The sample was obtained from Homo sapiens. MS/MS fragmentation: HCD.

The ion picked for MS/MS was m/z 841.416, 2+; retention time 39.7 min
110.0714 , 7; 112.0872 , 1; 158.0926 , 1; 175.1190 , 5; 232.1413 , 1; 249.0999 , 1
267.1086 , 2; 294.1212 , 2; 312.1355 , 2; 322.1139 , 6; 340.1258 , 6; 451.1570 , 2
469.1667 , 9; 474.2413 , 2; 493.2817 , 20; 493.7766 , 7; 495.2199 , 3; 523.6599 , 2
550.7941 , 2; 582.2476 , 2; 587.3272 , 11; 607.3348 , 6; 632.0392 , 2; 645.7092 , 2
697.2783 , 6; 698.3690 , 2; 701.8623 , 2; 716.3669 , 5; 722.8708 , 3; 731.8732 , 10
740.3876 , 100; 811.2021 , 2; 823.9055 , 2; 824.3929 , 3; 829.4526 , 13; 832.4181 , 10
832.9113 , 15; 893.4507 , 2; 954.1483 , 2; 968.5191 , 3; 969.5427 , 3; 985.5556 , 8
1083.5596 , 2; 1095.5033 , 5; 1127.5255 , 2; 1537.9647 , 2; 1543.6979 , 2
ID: SDHEIDRLELQNGR 99%
Explained intensity: 86%
From protein: Tumor necrosis factor receptor superfamily member 1A (TNFRSF1A, P19438)
Location: 381-394
Taxon: Homo sapiens
Ions assigned:
  110.0714 imm(H)
  112.0872 imm(R-NH3)
  158.0926 y(1)-NH3
  175.1190 y(1)
  232.1413 y(2)
  249.0999 internal-HE-H2O
  267.1086 internal-HE
  322.1139 b(3)-H2O
  340.1258 b(3)
  451.1570 b(4)-H2O
  469.1667 b(4)
  474.2413 y(4)
  493.2817 y(8)^2
  495.2199 internal-DHEI
  550.7941 y(9)^2
  582.2476 b(5)
  587.3272 y(5)
  607.3348 y(10)^2
  697.2783 b(6)
  716.3669 y(6)
  731.8732 y(12)-NH3^2
  740.3876 y(12)^2
  829.4526 y(7)
  832.4181 prec-H2O^2
  832.9113 prec-NH3^2
  968.5191 y(8)-NH3
  985.5556 y(8)
  1083.5596 y(9)-NH3
  1095.5033 b(9)